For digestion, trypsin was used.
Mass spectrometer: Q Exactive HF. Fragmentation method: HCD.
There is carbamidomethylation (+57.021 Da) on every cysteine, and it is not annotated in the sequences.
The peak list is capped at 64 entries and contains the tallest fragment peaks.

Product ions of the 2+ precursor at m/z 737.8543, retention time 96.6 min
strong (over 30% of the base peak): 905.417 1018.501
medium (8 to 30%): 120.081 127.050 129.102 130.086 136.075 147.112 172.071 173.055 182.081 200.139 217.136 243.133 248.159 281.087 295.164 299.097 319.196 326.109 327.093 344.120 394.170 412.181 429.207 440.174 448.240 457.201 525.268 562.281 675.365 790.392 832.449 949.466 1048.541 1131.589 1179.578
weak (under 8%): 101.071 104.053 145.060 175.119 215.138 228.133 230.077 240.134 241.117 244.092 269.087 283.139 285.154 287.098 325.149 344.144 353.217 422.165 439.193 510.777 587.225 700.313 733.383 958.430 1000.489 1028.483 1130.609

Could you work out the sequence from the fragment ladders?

Precursor m/z 737.8543 at 2+ works out to 1473.694 Da neutral mass.

The y ions, taken from the C-terminus, build up from water plus a proton (19.018):
y1 147.112: +128.094 = K
y2 248.159: +101.047 = T
y3 319.196: +71.037 = A
y4 448.240: +129.044 = E
y5 562.281: +114.041 = N
y6 675.365: +113.084 = L/I
y7 790.392: +115.027 = D
y8 905.417: +115.025 = D
y9 1018.501: +113.084 = L/I
y10 1131.589: +113.088 = L/I
Going from the last y ion to the whole peptide (MH+): 343.11 = a gap, not read here

b series | from N-terminus | start H+ (1.007):
b2 173.055: +172.048 = a gap that may be D + G (this step gives no order)
b3 230.077: +57.022 = G
b4 344.120: +114.043 = N
b5 457.201: +113.081 = L/I

These steps get as far as [gap 172.048]GNLLDDLNEATK, leaving the gaps open. L is written for L/I.

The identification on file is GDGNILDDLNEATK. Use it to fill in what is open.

The gap of 172.048 is GD, calculated 172.048.
Total: 1473.695 Da calculated, 1473.694 Da from the precursor.

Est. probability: 99%
Fragment assignments:
129.102 y1-H2O
130.086 y1-NH3
145.060 a2
147.112 y1
172.071 int GN
173.055 b2
200.139 int NI-CO
228.133 int NI
230.077 b3
244.092 int NE
248.159 y2
285.154 int GNI
287.098 int DGN
319.196 y3
326.109 b4-H2O
327.093 b4-NH3
344.120 b4
344.144 int LDD
429.207 a5
439.193 b5-H2O
440.174 b5-NH3
448.240 y4
457.201 b5
562.281 y5
675.365 y6
790.392 y7
905.417 y8
1000.489 y9-H2O
1018.501 y9
1131.589 y10